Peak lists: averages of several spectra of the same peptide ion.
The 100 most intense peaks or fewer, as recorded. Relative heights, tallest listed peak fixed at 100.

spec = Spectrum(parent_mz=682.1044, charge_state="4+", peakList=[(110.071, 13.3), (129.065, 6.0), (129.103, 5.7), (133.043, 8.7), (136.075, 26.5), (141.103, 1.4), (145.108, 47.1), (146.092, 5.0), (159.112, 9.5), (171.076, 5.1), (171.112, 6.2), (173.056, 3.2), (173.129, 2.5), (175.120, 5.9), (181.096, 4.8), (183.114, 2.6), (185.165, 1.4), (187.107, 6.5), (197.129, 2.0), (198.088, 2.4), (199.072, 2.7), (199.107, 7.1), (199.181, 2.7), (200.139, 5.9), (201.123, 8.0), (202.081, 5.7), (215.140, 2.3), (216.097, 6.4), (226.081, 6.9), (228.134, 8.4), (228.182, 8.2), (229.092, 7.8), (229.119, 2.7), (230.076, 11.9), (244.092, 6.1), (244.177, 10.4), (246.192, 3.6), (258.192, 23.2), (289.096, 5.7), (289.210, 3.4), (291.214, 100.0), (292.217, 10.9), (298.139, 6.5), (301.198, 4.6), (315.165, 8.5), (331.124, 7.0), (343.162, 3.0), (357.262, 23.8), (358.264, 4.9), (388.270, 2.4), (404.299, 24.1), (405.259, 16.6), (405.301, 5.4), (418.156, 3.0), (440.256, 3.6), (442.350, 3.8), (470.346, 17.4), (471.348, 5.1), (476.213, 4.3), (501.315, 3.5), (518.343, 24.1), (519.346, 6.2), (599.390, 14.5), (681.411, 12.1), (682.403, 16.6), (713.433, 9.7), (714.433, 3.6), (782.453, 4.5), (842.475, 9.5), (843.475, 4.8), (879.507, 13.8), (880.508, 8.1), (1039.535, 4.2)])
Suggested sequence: (+144.10)-VIIENESTNDISVQC(+57.02)PTYNIK(+144.10) [0.99]
Theoretical neutral mass: 2724.3884 Da | Cleavages seen: 12 of 20 | Protein: High molecular weight rhoptry protein 3 (RhopH3, Q8I395)
Labelled peaks:
291.214 y1
145.108 tag ion
136.075 imm Y
518.343 y3
404.299 y2
357.262 b2
470.346 b3
599.390 b4
879.507 y6
230.076 int. ND
292.217 y1 isotope
244.177 b1
713.433 b5
842.475 b6
159.112 int. SV-CO
133.043 imm C(cam)
315.165 int. SVQ
228.134 int. VQ
880.508 y6 isotope
201.123 int. IS
199.107 int. PT
331.124 int. NES
226.081 int. EN-H2O
187.107 int. SV
216.097 int. TN
171.112 int. PT-CO
519.346 y3 isotope
244.092 int. EN
200.139 int. VQ-CO
289.096 int. QC(+57.02)
202.081 int. ND-CO
405.301 y2 isotope
471.348 b3 isotope
358.264 b2 isotope
843.475 b6 isotope
181.096 int. PT-H2O
782.453 y5
476.213 int. PTYN
1039.535 y7
442.350 a3
714.433 b5 isotope
440.256 y6(2+)
501.315 y3-NH3
418.156 int. STND
343.162 int. NDI
229.119 int. DI
183.114 int. IS-H2O
173.129 int. IS-CO
198.088 int. TN-H2O

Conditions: Organism of origin: Plasmodium falciparum. The method of fragmentation was HCD.